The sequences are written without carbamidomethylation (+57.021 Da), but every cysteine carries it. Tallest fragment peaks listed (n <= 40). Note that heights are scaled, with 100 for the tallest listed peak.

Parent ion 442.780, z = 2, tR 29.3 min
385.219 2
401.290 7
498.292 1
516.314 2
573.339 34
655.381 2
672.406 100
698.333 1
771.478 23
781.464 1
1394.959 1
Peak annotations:
401.29: y3
516.31: y4
573.34: y5
655.38: y6-NH3
672.41: y6
771.48: y7
Hits:
1. LVVGDLIR (confidence 0.99)
Chemical formula: C40H73N11O11
Calculated mass: 883.5491 Da
Share of listed intensity explained: 96%
Bonds covered: 5 of 7
Observed mass: 883.545 Da
Order not shown by the fragments: L6-R8

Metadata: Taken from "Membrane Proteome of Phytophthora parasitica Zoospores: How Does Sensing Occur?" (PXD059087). The sample under study is from Phytophthora nicotianae. The sample: material: zoospore flagella membrane fraction; time: zoospore stage; medium: V8 liquid medium, then 2% water agar for 7 days, zoospores released in water; extract: membrane-enriched (Mem-PER), SDS-PAGE gel band in-gel tryptic digest. Protein digestion was performed with trypsin. Data acquired on timsTOF Pro.